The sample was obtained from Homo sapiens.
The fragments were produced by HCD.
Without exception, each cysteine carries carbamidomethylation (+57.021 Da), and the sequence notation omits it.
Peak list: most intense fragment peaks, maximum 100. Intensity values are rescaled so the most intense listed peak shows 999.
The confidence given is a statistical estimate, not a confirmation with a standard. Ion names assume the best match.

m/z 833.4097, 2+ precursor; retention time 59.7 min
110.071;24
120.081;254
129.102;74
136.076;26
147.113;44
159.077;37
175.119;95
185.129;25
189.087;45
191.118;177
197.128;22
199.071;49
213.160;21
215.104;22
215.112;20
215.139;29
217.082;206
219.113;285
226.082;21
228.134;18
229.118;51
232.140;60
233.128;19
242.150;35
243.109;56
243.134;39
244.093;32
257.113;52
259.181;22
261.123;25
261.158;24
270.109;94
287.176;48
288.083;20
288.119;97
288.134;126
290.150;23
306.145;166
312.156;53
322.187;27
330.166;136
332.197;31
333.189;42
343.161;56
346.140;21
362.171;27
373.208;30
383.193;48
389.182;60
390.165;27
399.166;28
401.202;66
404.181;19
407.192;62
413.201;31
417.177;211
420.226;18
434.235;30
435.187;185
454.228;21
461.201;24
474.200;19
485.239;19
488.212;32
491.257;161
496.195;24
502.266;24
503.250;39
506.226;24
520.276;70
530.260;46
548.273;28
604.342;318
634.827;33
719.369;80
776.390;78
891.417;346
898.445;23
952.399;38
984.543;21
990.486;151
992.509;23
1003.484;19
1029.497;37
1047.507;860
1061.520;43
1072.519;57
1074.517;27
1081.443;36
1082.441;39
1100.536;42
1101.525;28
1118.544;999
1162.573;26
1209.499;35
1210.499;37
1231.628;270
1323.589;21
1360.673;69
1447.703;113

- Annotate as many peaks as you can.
  232.140 = y2 +RG | 491.257 = y5 +TTG | 776.390 = y8 +DLG | 891.417 = y9 +D | 990.486 = y10 +V | 1047.507 = y11 +G | 1231.628 = y13 +IA | 1360.673 = y14 +E | 1447.703 = y15 +S | 219.113 = b2 +FA | 306.145 = b3 +S | 435.187 = b4 +E | 548.273 = b5 +I | 1118.544 = b11 | 215.112 = y2-NH3 | 1029.497 = y11-H2O | 1101.525 = y12-NH3 | 288.134 = b3-H2O | 417.177 = b4-H2O | 530.260 = b5-H2O | 1100.536 = b11-H2O | 191.118 = a2 | 407.192 = a4 | 520.276 = a5 | 159.077 = int AS | 185.129 = int IA | 189.087 = int SE-CO | 199.071 = int SE-H2O | 215.104 = int VD | 215.139 = int EI-CO | 217.082 = int SE | 228.134 = int AGV | 229.118 = int DL | 242.150 = int IAG | 243.134 = int EI | 270.109 = int ASE-H2O | 288.119 = int ASE | 312.156 = int SEI-H2O | 330.166 = int SEI | 343.161 = int AGVD | 373.208 = int LGTT | 401.202 = int ASEI | 120.081 = imm. F

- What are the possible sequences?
  FASEIAGVDDLGTTGRG
Estimated probability: 0.99
Runners-up: nothing close